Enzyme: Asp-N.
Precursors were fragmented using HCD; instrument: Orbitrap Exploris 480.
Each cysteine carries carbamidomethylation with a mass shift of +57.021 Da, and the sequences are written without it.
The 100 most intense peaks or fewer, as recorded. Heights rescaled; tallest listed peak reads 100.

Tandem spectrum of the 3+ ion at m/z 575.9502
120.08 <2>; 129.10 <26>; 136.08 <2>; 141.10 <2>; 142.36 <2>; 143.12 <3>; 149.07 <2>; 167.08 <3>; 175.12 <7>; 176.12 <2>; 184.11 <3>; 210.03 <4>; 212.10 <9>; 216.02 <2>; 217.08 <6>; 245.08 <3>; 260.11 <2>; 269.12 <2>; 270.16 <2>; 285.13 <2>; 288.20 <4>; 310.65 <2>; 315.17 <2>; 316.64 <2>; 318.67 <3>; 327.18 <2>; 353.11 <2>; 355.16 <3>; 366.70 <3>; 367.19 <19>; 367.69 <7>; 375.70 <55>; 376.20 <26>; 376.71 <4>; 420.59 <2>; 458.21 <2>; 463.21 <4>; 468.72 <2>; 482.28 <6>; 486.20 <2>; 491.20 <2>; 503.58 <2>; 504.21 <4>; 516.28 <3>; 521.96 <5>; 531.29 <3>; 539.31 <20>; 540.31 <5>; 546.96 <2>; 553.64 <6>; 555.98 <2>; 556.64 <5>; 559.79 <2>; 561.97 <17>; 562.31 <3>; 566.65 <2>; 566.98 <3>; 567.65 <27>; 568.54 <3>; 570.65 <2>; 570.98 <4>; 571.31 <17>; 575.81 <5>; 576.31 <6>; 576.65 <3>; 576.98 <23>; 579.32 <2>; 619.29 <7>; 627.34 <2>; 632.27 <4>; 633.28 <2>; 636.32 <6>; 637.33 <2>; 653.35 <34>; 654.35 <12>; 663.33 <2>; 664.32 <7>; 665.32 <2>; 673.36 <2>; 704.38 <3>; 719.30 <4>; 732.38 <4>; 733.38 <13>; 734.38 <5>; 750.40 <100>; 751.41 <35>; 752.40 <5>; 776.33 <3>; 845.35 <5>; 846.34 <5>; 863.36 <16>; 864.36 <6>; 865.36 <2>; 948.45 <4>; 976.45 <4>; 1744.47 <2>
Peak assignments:
175.12 → y1 +R
288.20 → y2 +I
482.28 → y4 +GH
539.31 → y5 +G
270.16 → y5(2+)
653.35 → y6 +N
327.18 → y6(2+)
750.40 → y7 +P
375.70 → y7(2+)
245.08 → b2 +DE
504.21 → b4 +KM
632.27 → b5 +Q
316.64 → b5(2+)
719.30 → b6 +S
863.36 → b8 +SG
976.45 → b9 +I
636.32 → y6-NH3
318.67 → y6-NH3(2+)
733.38 → y7-NH3
367.19 → y7-NH3(2+)
732.38 → y14-H2O(2+)
355.16 → b3-H2O
486.20 → b4-H2O
845.35 → b8-H2O
217.08 → a2
948.45 → a9
184.11 → internal PN-CO
212.10 → internal PN
260.11 → internal MQ
269.12 → internal PNG
463.21 → internal PNGGH
176.12 → y1+i
367.69 → y7-NH3(2+)+i
376.20 → y7(2+)+i
376.71 → y7(2+)+2i
540.31 → y5+i
633.28 → b5+i
637.33 → y6-NH3+i
654.35 → y6+i
734.38 → y7-NH3+i
751.41 → y7+i
752.40 → y7+2i
846.34 → b8-H2O+i
864.36 → b8+i
Proposed peptide: DEKMQSSGIPNGGHIR (almost certain, 99%)
Formula: C70H116N24O25S
Monoisotopic mass: 1724.8264 Da
Precursor error: +1.4 ppm
Cleavages seen: 11 of 15
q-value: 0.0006
Observed mass: 1724.829 Da
Order taken from the database: D1-E2, K3-M4, S7-G8, G13-H14